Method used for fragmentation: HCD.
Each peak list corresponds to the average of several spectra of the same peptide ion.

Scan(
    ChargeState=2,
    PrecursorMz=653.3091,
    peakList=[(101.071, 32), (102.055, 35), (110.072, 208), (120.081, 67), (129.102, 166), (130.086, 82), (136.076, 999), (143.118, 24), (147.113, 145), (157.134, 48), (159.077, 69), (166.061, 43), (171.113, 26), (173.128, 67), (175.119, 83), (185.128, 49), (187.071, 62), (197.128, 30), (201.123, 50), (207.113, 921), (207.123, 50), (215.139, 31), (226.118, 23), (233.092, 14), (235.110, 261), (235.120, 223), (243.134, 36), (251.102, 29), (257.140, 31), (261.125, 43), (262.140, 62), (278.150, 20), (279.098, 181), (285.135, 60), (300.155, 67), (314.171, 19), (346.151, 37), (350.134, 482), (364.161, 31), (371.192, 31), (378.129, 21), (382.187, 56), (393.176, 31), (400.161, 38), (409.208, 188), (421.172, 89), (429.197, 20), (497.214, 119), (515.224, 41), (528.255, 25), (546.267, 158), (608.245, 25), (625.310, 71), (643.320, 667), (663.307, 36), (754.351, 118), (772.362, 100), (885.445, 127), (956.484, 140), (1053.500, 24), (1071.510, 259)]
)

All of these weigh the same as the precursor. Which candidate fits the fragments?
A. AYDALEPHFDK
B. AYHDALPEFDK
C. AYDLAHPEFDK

Best fit: A
Compare the matched b and y ions: 12 for A, 5 for B and 8 for C.

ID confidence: 99%
Peaks accounted for:
136.08 → imm Y
207.11 → a(2)
643.32 → y(5)
350.13 → b(3)
235.11 → b(2)
1071.51 → y(9)
235.12 → int(PH)
110.07 → imm H
409.21 → y(3)
279.10 → int(YD)
129.10 → y(1)-H2O
546.27 → y(4)
147.11 → y(1)
956.48 → y(8)
885.45 → y(7)
497.21 → int(PHFD)
754.35 → y(6)-H2O
772.36 → y(6)
421.17 → b(4)
130.09 → y(1)-NH3
625.31 → y(5)-H2O
159.08 → int(DA-CO)
120.08 → imm F
300.16 → int(DAL)
187.07 → int(DA)
262.14 → y(2)
285.14 → int(HF)
382.19 → int(PHF)
207.12 → int(PH-CO)
185.13 → int(AL)
157.13 → int(AL-CO)
400.16 → int(HFD)
346.15 → int(EPH-H2O)
243.13 → int(LE)
102.06 → imm E
393.18 → a(4)
364.16 → int(EPH)
215.14 → int(LE-CO)
257.14 → int(HF-CO)
251.10 → int(YD-CO)
528.26 → y(4)-H2O
1053.50 → y(9)-H2O
429.20 → int(DALE)
314.17 → int(ALE)